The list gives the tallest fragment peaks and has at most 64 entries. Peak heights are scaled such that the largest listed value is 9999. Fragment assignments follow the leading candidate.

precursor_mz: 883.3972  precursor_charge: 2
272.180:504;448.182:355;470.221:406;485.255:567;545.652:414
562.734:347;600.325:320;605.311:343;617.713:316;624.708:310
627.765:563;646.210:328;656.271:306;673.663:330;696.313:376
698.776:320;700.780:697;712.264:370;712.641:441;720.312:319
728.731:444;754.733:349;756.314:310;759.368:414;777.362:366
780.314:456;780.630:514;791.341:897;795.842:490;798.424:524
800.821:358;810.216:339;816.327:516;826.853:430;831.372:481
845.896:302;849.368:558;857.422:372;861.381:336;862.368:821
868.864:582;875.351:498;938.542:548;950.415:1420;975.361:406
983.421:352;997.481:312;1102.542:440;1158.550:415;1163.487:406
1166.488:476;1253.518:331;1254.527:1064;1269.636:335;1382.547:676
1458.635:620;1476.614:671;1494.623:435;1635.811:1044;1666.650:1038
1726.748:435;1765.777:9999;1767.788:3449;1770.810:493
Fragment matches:
605.311	y5
849.368	y7
950.415	y8
1166.488	y10
1253.518	y11
1382.547	y12
791.341	y14²⁺
826.853	y15²⁺
1494.623	b14
831.372	y7-H2O
1476.614	b14-H2O
1765.777	p
Top hit: LAAQESSETEDM[Oxidation]SVPR
Match confidence: secure, 99%
Chemical formula: C70H116N20O31S
Monoisotopic mass: 1764.7836 Da
Share of listed intensity explained: 38%
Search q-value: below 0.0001
From protein: WASH complex subunit 2A (WASHC2A, Q641Q2)
Position in protein: 1048-1063
Taxon: Homo sapiens
Neutral mass: 1764.780 Da
Order not shown by the fragments: A3-Q4, S7-E8, E10-D11, M12-V14, P15-R16

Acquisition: The sample is from Homo sapiens. Experimental condition: material: esophageal biopsy. The peptides come from proteins digested with trypsin. The mass spectrometer used for acquisition was timsTOF Pro 2.